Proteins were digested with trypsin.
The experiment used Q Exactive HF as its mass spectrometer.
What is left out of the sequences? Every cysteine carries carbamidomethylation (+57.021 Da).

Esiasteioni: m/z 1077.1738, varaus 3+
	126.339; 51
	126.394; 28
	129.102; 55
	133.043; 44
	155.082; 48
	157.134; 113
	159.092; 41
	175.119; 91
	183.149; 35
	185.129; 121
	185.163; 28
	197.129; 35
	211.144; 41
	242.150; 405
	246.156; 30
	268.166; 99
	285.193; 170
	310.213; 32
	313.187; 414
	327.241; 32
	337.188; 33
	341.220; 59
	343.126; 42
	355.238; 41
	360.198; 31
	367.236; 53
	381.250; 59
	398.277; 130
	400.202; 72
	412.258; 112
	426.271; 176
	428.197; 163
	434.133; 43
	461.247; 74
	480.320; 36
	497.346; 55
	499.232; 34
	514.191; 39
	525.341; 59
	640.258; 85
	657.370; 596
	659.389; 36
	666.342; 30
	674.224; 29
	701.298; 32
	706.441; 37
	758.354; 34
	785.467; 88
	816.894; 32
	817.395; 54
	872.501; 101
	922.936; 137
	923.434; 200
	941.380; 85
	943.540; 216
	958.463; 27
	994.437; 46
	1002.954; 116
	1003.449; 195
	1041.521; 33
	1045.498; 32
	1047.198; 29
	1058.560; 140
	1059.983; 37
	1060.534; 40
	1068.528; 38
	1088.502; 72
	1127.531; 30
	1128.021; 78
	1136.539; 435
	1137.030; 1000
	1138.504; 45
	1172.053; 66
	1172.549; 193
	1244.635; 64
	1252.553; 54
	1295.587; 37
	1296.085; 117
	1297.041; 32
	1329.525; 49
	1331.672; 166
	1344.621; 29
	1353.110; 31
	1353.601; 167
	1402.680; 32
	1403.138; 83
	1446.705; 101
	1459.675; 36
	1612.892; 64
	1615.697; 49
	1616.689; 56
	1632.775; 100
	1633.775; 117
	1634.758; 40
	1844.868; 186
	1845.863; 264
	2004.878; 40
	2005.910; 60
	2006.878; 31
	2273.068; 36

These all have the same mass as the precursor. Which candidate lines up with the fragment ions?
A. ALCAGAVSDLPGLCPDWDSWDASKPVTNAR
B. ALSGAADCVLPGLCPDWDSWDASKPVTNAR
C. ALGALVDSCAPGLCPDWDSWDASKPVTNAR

C, namely ALGALVDSCAPGLCPDWDSWDASKPVTNAR.

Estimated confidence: firm, 99%
Interpreted peaks:
175.119 → y1 +R
246.156 → y2 +A
360.198 → y3 +N
461.247 → y4 +T
657.370 → y6 +PV
785.467 → y7 +K
872.501 → y8 +S
943.540 → y9 +A
1058.560 → y10 +D
1244.635 → y11 +W
1331.672 → y12 +S
666.342 → y12(2+)
1446.705 → y13 +D
1632.775 → y14 +W
816.894 → y14(2+)
1844.868 → y16 +PD
922.936 → y16(2+)
2004.878 → y17 +C
1002.954 → y17(2+)
1136.539 → y20(2+) +PGL
1172.053 → y21(2+) +A
1295.587 → y23(2+) +SC
1353.110 → y24(2+) +D
185.129 → b2 +AL
242.150 → b3 +G
313.187 → b4 +A
426.271 → b5 +L
525.341 → b6 +V
958.463 → b10
1041.521 → y10-NH3
994.437 → y17-NH3(2+)
1127.531 → y20-H2O(2+)
1128.021 → y20-NH3(2+)
157.134 → a2
285.193 → a4
398.277 → a5
497.346 → a6
155.082 → PG internal
197.129 → PV internal
268.166 → PGL internal
341.220 → GALV internal
355.238 → LGAL internal
412.258 → SKPV internal
428.197 → PGLC internal
434.133 → DSCA internal
514.191 → PDWD internal
133.043 → Imm-C(cam)
159.092 → Imm-W
817.395 → y14(2+) isotope
923.434 → y16(2+) isotope
1003.449 → y17(2+) isotope
1633.775 → y14 isotope
1845.863 → y16 isotope